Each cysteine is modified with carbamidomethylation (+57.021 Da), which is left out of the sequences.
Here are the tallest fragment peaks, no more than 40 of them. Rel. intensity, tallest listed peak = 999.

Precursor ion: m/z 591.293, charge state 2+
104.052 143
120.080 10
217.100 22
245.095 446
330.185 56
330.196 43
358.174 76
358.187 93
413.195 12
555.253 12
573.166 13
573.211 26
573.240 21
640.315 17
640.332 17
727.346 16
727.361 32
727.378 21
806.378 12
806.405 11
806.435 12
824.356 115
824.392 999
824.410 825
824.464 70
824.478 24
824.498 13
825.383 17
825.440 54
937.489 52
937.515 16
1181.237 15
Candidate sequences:
1. (ac)-AMIPSFFGNR - 90%
PTMs: acetylation on the N-terminus; Molecular formula: C54H80N14O14S; Calculated mass: 1180.5699 Da; Intensity explained: 51%; Bond coverage: 4 of 9; Neutral mass: 1180.571 Da
Peak annotations:
| m/z | ion |
|---|---|
| 640.315 | y5 |
| 727.346 | y6 +S |
| 824.410 | y7 +P |
| 937.489 | y8 +I |
| 245.095 | b2 +(ac)-AM |
| 358.174 | b3 +I |
| 806.405 | y7-H2O |
| 217.100 | a2 |
| 330.185 | a3 |
| 104.052 | immonium M |
| 120.080 | immonium F |

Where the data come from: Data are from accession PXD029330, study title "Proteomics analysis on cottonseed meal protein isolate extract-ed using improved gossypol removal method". In terms of species, the sample is from Gossypium hirsutum. The study developed an alkaline extraction with an acidified ethanol gossypol-removal step to make a cottonseed meal protein isolate fit for human food. Label-free shotgun proteomics compared the isolate before and after gossypol removal, with three biological replicates each. Digestibility fractions from an in vitro pepsin and trypsin/chymotrypsin assay were also profiled. Conditions of this sample: material: cottonseed meal protein isolate; treatment: gossypol removal (phosphoric acid in ethanol). Digestion protease: trypsin. Mass spectrometer: TripleTOF 6600.